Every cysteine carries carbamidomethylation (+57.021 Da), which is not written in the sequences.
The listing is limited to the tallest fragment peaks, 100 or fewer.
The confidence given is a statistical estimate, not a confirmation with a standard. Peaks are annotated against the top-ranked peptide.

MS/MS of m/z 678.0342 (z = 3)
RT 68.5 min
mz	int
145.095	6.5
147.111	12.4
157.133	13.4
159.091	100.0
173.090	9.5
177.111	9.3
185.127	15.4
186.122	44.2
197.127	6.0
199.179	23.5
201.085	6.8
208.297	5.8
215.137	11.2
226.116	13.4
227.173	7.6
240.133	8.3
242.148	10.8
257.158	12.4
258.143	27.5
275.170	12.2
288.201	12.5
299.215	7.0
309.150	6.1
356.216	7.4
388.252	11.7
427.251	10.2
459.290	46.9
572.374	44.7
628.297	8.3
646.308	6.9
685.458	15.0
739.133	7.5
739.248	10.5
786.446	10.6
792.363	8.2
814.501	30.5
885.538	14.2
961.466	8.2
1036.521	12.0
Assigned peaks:
145.095,int(TA-CO)
147.111,y1
157.133,int(LA-CO)
159.091,W immonium
173.090,int(TA)
185.127,int(LA)
186.122,b2
199.179,int(IL-CO)
201.085,int(AE)
226.116,int(PQ)
227.173,int(IL)
242.148,int(LQ)
257.158,y2-H2O
258.143,y2-NH3
275.170,y2
356.216,int(EIL)
388.252,y3
427.251,int(AEIL)
459.290,y4
572.374,y5
685.458,y6
814.501,y7
885.538,y8
Best hit: GKFPQTATEWAEILALQK isolated at M+1 - 0.90
Monoisotopic mass: 2030.0837 Da
Matched intensity: 78%
Backbone bonds with an ion: 9 of 17
Source protein: Protein Aster-A (GRAMD1A, Q96CP6)
Location: 654-671
Protein's organism: Homo sapiens

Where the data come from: The sample under study is from Homo sapiens. Conditions of this sample: strain: HEK293; material: NOX4 co-immunoprecipitate from cell lysate; treatment: bait: anti-NOX4 antibody; mixed: NOX4 overexpressing versus control HEK293 cells; fraction: gel slice 08. Digest: trypsin. Fragmentation was carried out by HCD.